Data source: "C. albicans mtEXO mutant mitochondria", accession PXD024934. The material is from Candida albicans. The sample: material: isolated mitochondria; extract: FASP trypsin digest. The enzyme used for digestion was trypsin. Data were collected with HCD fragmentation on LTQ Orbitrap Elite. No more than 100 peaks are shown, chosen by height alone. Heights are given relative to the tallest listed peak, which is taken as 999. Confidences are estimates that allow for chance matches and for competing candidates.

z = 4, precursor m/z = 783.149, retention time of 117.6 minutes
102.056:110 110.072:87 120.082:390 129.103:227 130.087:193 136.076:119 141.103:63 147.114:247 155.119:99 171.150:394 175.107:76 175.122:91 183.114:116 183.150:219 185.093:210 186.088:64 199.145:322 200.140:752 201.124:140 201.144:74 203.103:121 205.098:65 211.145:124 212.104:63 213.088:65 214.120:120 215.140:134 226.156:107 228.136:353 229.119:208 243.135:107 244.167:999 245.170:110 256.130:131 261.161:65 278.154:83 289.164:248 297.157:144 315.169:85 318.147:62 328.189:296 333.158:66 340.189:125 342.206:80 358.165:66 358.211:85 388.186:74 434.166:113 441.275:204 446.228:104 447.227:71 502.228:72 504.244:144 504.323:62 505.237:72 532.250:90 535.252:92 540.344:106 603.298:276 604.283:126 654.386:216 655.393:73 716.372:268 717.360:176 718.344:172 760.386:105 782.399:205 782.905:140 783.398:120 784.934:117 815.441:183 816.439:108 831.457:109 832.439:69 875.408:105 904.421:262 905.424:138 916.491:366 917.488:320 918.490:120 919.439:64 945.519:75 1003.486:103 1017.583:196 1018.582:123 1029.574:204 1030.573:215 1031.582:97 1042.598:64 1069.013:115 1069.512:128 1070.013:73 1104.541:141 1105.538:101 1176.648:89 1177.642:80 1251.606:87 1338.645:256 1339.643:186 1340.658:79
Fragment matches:
147.11: y1
244.17: y2
446.23: y4
760.39: y7
875.41: y8
1069.01: y19 2+
199.15: b2
328.19: b3
441.28: b4
540.34: b5
654.39: b6
129.10: y1-H2O
130.09: y1-NH3
226.16: y2-H2O
171.15: a2
297.16: internal TNV-H2O
315.17: internal TNV
340.19: internal PIE
342.21: internal VEI
358.17: internal EID
102.06: imm E
110.07: imm H
245.17: y2 iso1
655.39: b6 iso1
1069.51: y19 2+ iso1
1070.01: y19 2+ iso2
Match: VVEIVNPIEPDLDNHNLTEIDTNVSDPK - very strong
Modified residues: none; Share of listed intensity explained: 31%; Bond coverage: 11 of 27; Measured neutral mass: 3128.567 Da; Order not fixed by the main ion series: P7-E9, P10-I20, T22-V24, S25-D26